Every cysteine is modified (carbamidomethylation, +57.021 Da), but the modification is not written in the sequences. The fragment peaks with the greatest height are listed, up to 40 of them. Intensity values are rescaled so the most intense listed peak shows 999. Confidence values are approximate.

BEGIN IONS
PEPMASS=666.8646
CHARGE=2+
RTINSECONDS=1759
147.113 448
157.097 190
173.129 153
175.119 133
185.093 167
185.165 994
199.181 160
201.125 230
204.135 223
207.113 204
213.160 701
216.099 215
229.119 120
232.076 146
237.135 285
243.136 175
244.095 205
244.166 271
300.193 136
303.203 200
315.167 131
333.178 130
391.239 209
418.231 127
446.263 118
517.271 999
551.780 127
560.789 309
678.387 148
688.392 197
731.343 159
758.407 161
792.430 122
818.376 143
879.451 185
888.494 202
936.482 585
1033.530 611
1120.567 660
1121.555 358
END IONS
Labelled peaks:
| m/z | ion |
|---|---|
| 147.113 | y1 |
| 157.097 | int. GV |
| 185.093 | int. SP |
| 185.165 | a2 |
| 201.125 | int. ID-CO |
| 213.160 | b2 |
| 229.119 | int. ID |
| 300.193 | b3 |
| 303.203 | y3 |
| 418.231 | y4 |
| 517.271 | y10++ |
| 551.780 | y11-H2O++ |
| 560.789 | y11++ |
| 678.387 | y6 |
| 792.430 | y7 |
| 879.451 | y8 |
| 936.482 | y9 |
| 1033.530 | y10 |
| 1120.567 | y11 |
Candidates:
#1 IVSPGSNFIDGVK (0.99)
Bonds covered: 9 of 12
Observed mass: 1331.715 Da
Cleavage: one end was not made by the enzyme

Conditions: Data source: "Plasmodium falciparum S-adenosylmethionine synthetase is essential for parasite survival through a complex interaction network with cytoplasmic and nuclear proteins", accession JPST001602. Conditions of this sample: organism: Plasmodium falciparum; strain: NF54; extract: streptavidin pull-down of biotinylated proteins; method: nanoLC-MS/MS Orbitrap Exploris 480 DDA positive mode. Digestion was done with trypsin. Peptides were fragmented with HCD.